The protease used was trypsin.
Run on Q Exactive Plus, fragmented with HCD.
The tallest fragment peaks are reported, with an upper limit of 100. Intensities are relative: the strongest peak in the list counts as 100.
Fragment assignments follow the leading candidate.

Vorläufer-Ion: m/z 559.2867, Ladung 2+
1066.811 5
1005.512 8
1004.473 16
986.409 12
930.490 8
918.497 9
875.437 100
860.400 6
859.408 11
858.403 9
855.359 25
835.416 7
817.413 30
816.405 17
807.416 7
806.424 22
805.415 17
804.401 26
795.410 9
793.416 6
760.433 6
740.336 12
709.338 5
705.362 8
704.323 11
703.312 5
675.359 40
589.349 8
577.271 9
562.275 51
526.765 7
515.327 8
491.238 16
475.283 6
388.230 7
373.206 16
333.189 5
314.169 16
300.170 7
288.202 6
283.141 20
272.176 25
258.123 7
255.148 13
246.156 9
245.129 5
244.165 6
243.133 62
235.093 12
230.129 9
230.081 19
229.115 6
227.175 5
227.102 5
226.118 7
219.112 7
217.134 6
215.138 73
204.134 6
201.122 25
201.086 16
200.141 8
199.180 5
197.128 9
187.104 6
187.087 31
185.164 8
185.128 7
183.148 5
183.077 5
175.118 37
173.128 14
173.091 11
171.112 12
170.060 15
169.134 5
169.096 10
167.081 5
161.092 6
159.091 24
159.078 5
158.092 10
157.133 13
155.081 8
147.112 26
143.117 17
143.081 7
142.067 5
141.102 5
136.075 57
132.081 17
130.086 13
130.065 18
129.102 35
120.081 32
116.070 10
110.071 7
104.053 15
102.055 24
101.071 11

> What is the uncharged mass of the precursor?
First m/z − 1.00728, then × 2: 1116.559 Da.

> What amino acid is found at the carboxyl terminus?
Arginine, R.

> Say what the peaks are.
175.118 y1 +R
246.156 y2 +A
491.238 y4 +NM
562.275 y5 +A
675.359 y6 +L
804.401 y7 +E
875.437 y8 +A
1004.473 y9 +E
243.133 b2 +LE
314.169 b3 +A
158.092 y1-NH3
858.403 y8-NH3
215.138 a2
102.055 Imm-E
104.053 Imm-M

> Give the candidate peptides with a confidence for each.
LEAELANMAR [near certain]

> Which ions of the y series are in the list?
y1, y2, y4, y5, y6, y7, y8 and y9.

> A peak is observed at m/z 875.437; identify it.
The peak at m/z 875.437 is assigned to y8, which represents the last 8 residues (AELANMAR), charge 1+.